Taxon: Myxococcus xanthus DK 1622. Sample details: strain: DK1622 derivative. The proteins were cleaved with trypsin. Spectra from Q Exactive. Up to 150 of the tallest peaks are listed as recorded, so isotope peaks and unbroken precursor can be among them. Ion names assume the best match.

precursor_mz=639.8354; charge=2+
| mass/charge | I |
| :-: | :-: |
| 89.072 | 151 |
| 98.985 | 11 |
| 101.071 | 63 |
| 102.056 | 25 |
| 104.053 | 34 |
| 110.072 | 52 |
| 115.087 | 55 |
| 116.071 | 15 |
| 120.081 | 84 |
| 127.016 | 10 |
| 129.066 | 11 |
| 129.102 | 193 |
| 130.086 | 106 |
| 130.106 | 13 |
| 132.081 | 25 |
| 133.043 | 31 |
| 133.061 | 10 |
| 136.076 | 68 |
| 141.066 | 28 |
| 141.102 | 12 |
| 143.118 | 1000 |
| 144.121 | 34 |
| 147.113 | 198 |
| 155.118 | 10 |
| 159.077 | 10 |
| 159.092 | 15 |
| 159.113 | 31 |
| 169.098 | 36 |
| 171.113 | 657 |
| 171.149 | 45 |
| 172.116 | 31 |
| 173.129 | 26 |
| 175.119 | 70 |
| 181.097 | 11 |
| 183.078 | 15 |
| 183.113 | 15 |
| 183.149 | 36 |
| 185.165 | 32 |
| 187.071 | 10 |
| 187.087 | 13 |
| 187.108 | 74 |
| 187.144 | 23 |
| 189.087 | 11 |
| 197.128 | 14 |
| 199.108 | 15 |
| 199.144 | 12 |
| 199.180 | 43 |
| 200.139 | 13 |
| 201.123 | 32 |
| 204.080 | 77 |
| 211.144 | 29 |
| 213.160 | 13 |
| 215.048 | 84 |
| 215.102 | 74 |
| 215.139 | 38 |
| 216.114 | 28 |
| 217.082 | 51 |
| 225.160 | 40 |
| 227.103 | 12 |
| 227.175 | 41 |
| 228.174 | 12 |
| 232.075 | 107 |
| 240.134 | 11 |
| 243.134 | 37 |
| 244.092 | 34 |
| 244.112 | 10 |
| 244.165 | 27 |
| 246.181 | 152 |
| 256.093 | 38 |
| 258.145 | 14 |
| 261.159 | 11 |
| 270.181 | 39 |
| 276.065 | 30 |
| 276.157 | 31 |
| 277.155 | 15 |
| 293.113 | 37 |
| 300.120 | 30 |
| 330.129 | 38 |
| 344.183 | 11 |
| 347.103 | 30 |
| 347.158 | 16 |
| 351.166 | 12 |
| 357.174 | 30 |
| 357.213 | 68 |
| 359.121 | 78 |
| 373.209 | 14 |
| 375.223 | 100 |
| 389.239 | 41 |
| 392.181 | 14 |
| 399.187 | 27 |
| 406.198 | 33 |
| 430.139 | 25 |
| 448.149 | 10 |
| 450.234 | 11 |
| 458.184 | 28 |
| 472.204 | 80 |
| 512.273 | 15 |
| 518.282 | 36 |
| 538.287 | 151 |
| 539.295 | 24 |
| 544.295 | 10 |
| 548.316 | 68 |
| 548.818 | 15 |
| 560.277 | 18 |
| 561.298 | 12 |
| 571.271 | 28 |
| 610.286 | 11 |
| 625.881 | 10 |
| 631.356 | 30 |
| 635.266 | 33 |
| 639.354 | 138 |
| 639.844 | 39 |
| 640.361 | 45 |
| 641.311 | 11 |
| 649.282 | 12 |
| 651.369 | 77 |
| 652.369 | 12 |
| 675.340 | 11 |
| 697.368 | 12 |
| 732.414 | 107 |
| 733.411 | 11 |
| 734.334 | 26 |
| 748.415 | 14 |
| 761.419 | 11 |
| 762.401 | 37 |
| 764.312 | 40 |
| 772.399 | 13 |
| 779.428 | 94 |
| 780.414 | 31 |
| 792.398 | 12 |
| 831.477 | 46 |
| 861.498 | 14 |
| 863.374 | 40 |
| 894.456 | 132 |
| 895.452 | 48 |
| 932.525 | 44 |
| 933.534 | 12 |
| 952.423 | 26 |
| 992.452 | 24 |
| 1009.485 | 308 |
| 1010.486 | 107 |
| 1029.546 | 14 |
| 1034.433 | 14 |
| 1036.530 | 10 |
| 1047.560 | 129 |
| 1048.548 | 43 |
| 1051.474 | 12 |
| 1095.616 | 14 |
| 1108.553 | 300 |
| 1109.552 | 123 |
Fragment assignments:
101.071 imm Q
102.056 imm E
129.102 y1-H2O+
130.086 y1-NH3+
130.106 y1-H2O+ M+1
136.076 imm Y
143.118 a2+
144.121 a2+ M+1
147.113 y1+
171.113 b2+
171.149 internal-VV-CO
172.116 b2+ M+1
187.108 internal-VD-CO
199.144 internal-VV
215.102 internal-VD
244.092 internal-DQ
246.181 y2+
270.181 b3+
277.155 internal-LY
293.113 internal-YE
330.129 internal-VDD
357.174 internal-DQL
357.213 y3-H2O+
359.121 internal-DDQ
375.223 y3+
392.181 internal-YEV
406.198 internal-LYE
472.204 internal-DDQL
538.287 y4+
539.295 y4+ M+1
610.286 b6-H2O+
651.369 y5+
652.369 y5+ M+1
761.419 y6-H2O+
762.401 y6-NH3+
779.428 y6+
894.456 y7+
895.452 y7+ M+1
992.452 y8-NH3+
1009.485 y8+
1010.486 y8+ M+1
1108.553 y9+
1109.552 y9+ M+1
Suggested sequence: AVVDDQLYEVK [firm]
Mods: none
Formula: C57H91N13O20
Mass error: +4.6 ppm
Intensity explained: 60%
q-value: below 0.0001
Source protein: ABC transporter, periplasmic substrate-binding protein (MXAN_6042, Q1CZJ6)
Protein positions: 234-244
Precursor neutral mass: 1277.656 Da
Residues whose order the peaks leave open: A1-V2
Likely co-fragmented peptide: AC(+57.02)DTVTLEIEK (2+, m/z 639.81): b2+ 232.075, y2+ 276.157, b3+ 347.103, y3+ 389.239, b4+ 448.149, y4+ 518.282, y6+ 732.414, y7+ 831.477, y8+ 932.525, y9+ 1047.560